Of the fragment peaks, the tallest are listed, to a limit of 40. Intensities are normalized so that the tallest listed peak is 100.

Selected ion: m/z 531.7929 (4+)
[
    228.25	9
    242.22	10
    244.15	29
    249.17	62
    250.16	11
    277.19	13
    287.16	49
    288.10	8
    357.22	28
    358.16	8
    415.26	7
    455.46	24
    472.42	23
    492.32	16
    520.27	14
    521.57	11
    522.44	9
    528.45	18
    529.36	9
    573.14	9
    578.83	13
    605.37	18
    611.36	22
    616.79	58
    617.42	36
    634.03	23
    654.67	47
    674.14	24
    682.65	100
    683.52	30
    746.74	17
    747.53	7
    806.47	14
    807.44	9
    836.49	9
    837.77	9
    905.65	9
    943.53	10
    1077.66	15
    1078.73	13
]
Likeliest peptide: YLNEIKPPIIHYDLKPGN
Certainty: very strong, 99%
Share of listed intensity explained: 63%
Bonds covered: 12 of 17
Cleavage: one end was not made by the enzyme
Fragment ions: 249.17 a2, 277.19 b2, 287.16 y3, 415.26 y4, 455.46 y12^3, 472.42 y8^2, 492.32 a4 or y13-H2O^3, 520.27 b4, 528.45 y5, 578.83 y15^3, 605.37 a5, 616.79 y16^3, 634.03 y11^2, 654.67 y17^3, 682.65 y12^2, 746.74 y13^2, 806.47 y7, 807.44 y7+i, 943.53 y8

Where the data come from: Source species: Homo sapiens. Conditions of this sample: strain: HEK293T; material: cells; treatment: tandem affinity purification with SFB-TLK1 bait; extract: streptavidin and S-protein affinity purified complexes. Protease for the digest: trypsin. Instrument of acquisition: Orbitrap Fusion Lumos. Fragment tolerance: 0.5 m/z.